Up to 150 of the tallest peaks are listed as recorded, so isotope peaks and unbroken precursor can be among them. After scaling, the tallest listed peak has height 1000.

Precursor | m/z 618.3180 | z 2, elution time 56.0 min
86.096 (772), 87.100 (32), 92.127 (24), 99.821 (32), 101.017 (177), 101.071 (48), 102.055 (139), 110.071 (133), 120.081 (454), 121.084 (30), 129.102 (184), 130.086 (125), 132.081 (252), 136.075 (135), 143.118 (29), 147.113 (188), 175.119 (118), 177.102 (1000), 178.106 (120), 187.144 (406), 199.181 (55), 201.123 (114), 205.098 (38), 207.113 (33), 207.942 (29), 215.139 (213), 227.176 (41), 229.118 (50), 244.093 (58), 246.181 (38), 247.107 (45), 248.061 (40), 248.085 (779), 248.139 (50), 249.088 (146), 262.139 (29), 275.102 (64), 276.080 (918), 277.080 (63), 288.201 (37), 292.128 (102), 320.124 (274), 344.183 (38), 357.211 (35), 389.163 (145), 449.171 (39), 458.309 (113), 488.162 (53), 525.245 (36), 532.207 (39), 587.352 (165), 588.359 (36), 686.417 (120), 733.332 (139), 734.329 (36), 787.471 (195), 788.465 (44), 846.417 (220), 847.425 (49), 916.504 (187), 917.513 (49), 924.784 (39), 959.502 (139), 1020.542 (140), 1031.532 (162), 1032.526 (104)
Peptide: [Carbamidomethyl]-FDETVEVALR [85%]
Elemental formula: C54H86N14O19; Calculated mass: 1234.6194 Da; Matched intensity: 44%; Bonds covered: 8 of 9; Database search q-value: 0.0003; From protein: Large ribosomal subunit protein uL1 (rplA, P56029); Order not shown by the fragments: V7-A8
Fragment ions: immonium L/I = 86.096; immonium L/I iso1 = 87.100; immonium E = 102.055; immonium F = 120.081; immonium F iso1 = 121.084; y1 = 175.119; a1 = 177.102; a1 iso1 = 178.106; internal TV = 201.123; b1 = 205.098; internal VE = 229.118; y2 = 288.201; a2 = 292.128; b2 = 320.124; b3 = 449.171; y4 = 458.309; b4-H2O = 532.207; y5 = 587.352; y5 iso1 = 588.359; y6 = 686.417; y7 = 787.471; y8 = 916.504; y8 iso1 = 917.513; y9 = 1031.532

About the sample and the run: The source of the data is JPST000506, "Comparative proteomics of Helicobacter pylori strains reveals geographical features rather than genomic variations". Enzymatic digestion was performed using trypsin.